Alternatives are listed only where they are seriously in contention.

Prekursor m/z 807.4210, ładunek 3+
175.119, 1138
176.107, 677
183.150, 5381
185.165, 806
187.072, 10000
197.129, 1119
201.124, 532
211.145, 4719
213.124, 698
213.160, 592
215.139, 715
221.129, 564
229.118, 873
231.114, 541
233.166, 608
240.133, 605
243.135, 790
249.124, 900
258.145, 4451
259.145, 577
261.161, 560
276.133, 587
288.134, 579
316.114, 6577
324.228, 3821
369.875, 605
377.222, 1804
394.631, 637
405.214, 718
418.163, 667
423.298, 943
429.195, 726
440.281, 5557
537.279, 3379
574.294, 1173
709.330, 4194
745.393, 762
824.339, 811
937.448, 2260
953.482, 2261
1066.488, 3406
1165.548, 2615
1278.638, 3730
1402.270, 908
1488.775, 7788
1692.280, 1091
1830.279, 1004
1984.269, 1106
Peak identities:
537.279  y5
709.330  y7
937.448  y9
1066.488  y10
1165.548  y11
1278.638  y12
1488.775  y14
745.393  y21 3+
187.072  b2
316.114  b3
429.195  b4
183.150  PI-CO internal
185.165  LV-CO internal
197.129  VP internal
201.124  VE-CO internal
211.145  PI internal
213.160  LV internal
215.139  EL-CO internal
221.129  FT-CO internal
229.118  VE internal
231.114  FT-H2O internal
233.166  LF-CO internal
240.133  TGV-H2O internal
243.135  EL internal
249.124  FT internal
258.145  TGV internal
261.161  LF internal
324.228  PIL internal
405.214  FTGV internal
423.298  VPIL internal
Rank 1: GEELFTGVVPILVELDGDVN(-nh3)GHK
Confidence in the match: medium
Not ruled out: none
Observed mass: 2419.241 Da

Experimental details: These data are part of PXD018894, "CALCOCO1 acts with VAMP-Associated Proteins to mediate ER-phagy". Sample species: Homo sapiens. Recorded for this sample: strain: Flp-In T-REx HEK293; material: cell lysate; genotype: stable expression of EGFP-CALCOCO1; treatment: bait: EGFP-CALCOCO1; extract: GFP immunoprecipitate. Proteins were digested with trypsin. Mass spectrometer Q Exactive, fragmentation HCD.